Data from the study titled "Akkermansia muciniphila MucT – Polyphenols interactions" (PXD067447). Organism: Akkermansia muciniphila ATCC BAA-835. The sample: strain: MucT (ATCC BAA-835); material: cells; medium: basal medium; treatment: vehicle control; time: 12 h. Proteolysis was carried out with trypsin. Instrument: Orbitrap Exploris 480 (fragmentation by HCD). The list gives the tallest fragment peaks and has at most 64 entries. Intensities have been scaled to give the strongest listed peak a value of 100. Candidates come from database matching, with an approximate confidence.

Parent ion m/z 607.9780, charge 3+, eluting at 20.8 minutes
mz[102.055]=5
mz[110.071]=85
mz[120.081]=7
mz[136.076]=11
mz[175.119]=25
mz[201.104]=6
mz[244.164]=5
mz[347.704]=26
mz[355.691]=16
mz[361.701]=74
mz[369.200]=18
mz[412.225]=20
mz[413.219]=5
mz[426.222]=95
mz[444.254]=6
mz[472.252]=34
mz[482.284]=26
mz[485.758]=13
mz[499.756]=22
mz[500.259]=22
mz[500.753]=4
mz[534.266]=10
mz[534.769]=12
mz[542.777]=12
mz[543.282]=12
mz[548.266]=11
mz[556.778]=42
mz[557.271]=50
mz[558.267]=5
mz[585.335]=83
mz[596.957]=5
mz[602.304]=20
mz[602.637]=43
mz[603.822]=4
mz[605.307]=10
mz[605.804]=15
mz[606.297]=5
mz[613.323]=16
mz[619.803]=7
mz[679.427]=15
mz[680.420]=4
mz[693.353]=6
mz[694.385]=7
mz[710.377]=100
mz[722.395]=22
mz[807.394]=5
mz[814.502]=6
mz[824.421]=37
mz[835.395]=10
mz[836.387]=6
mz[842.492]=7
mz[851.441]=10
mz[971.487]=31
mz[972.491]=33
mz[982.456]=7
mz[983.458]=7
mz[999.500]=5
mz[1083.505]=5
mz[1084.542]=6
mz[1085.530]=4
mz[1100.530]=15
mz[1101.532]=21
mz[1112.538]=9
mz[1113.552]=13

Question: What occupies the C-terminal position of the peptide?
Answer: That is arginine (R).

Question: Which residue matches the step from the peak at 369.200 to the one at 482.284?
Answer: The residue matching the gap of 113.084 is leucine or isoleucine (L/I), residue mass 113.084.

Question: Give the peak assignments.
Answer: immonium E (102.055), immonium H (110.071), b2-NH3++ (120.081), y1 (175.119), y6++ (355.691), b6++ (361.701), y3 (369.200), b7++ (426.222), a4 (444.254), b4 (472.252), y4 (482.284), b8++ (499.756), b8++ 13C (500.259), b9-NH3++ (548.266), b9++ (556.778), b5 (585.335), precursor-NH3+++ (602.304), b10++ (605.307), b10++ 13C (605.804), y5 (613.323), y6-NH3 (693.353), y6 (710.377), b6 (722.395), y7-NH3 (807.394), y7 (824.421), b7 (851.441), y8 (971.487), y8 13C (972.491), y9-NH3 (1083.505), y9 (1100.530)

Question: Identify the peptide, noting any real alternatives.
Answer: RVSELHEFNPMLGHR (99%)

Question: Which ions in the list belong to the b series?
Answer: b4, b5, b6, b7, b8, b9 and b10.

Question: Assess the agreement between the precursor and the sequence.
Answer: Referenced to the computed m/z of 607.9774, the error is +1.0 ppm.

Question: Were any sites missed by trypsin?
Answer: After R1; 1 in total.

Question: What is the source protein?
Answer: Pyruvate, phosphate dikinase (Amuc_1974, B2UNS1), residues 691 to 705.